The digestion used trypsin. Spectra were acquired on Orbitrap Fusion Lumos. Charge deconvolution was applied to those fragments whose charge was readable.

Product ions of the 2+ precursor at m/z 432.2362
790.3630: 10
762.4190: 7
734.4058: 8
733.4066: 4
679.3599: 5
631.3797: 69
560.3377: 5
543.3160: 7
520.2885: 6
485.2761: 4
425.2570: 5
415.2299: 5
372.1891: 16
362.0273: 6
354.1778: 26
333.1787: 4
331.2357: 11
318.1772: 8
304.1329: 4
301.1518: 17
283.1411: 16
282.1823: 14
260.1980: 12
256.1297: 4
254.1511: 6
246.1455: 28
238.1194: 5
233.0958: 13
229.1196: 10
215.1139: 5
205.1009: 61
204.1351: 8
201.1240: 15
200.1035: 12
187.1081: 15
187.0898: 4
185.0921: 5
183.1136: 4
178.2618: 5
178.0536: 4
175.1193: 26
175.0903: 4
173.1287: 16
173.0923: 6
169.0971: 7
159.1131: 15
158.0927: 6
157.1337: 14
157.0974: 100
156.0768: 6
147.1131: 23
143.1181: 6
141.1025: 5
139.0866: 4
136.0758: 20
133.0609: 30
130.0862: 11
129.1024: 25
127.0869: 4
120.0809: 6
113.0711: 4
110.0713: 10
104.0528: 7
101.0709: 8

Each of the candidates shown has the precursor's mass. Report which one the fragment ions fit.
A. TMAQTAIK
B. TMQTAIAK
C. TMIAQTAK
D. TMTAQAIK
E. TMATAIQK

Option A: TMAQTAIK.

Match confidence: confident, 99%
Fragment annotation:
101.07: imm Q
104.05: imm M
129.10: y1-H2O
130.09: y1-NH3
147.11: y1
205.10: a2
233.10: b2
260.20: y2
283.14: internal AQT-H2O
301.15: internal AQT
304.13: b3
331.24: y3
372.19: internal AQTA
543.32: y5-NH3
560.34: y5
631.38: y6
762.42: y7